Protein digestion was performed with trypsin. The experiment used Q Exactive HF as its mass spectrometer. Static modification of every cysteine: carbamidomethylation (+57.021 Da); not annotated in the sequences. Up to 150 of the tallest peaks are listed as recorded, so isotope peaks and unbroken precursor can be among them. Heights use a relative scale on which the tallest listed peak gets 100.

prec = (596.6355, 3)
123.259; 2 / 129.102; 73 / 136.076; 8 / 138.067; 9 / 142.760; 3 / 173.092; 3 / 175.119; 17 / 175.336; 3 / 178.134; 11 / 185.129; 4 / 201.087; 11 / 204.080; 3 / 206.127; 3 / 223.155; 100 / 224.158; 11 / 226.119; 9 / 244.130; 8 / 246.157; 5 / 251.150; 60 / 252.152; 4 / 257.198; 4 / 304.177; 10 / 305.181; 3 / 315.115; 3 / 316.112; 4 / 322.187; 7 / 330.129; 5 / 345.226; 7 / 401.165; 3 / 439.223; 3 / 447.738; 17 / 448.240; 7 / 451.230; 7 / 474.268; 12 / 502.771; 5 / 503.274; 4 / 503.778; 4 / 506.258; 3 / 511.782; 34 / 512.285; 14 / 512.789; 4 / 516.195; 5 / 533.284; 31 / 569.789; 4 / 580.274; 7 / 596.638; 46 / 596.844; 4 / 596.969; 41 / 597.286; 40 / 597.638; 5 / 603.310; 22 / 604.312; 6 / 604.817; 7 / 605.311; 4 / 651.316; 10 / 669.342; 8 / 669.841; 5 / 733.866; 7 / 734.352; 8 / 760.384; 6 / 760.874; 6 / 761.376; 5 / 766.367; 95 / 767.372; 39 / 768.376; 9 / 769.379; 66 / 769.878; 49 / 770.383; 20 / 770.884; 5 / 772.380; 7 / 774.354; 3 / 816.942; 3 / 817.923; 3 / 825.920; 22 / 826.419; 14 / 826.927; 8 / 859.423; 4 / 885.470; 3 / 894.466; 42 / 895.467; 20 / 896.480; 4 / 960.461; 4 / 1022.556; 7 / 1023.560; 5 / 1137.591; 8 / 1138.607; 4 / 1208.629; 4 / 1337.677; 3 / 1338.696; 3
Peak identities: 175.119 [y1 +R]; 246.157 [y2 +A]; 345.226 [y3 +V]; 474.268 [y4 +E]; 603.310 [y5 +E]; 766.367 [y6 +Y]; 894.466 [y7 +K]; 447.738 [y7(2+)]; 1022.556 [y8 +K]; 511.782 [y8(2+)]; 1137.591 [y9 +D]; 1208.629 [y10 +A]; 604.817 [y10(2+)]; 1337.677 [y11 +E]; 669.342 [y11(2+)]; 733.866 [y12(2+) +E]; 769.379 [y13(2+) +A]; 825.920 [y14(2+) +I]; 251.150 [b2 +HI]; 322.187 [b3 +A]; 451.230 [b4 +E]; 226.119 [b4(2+)]; 580.274 [b5 +E]; 651.316 [b6 +A]; 439.223 [y7-NH3(2+)]; 760.874 [y13-NH3(2+)]; 304.177 [b3-H2O]; 223.155 [a2]; 596.638 [prec(3+)]; 173.092 [internal AE-CO]; 185.129 [internal IA]; 201.087 [internal AE]; 244.130 [internal DK]; 257.198 [internal KK]; 316.112 [internal EAD]; 330.129 [internal AEE]; 401.165 [internal AEEA]; 136.076 [Imm-Y]; 224.158 [a2+i]; 252.152 [b2+i]; 305.181 [b3-H2O+i]; 448.240 [y7(2+)+i]; 512.285 [y8(2+)+i]; 512.789 [y8(2+)+2i]; 596.969 [prec(3+)+i]; 604.312 [y5+i]; 605.311 [y5+2i]; 669.841 [y11(2+)+i]; 761.376 [y13-NH3(2+)+i]; 767.372 [y6+i]; 768.376 [y6+2i]; 769.878 [y13(2+)+i]; 770.383 [y13(2+)+2i]; 770.884 [y13(2+)+3i]; 826.419 [y14(2+)+i]; 826.927 [y14(2+)+2i]; 895.467 [y7+i]; 1023.560 [y8+i]
What it could be:
  HIAEEADKKYEEVAR (confidence 0.99)
Monoisotopic mass: 1786.8850 Da
Precursor mass error: -0.2 ppm
Backbone bonds with an ion: 14 of 14
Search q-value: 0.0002
Neutral mass: 1786.885 Da
Residues the ladder does not order: none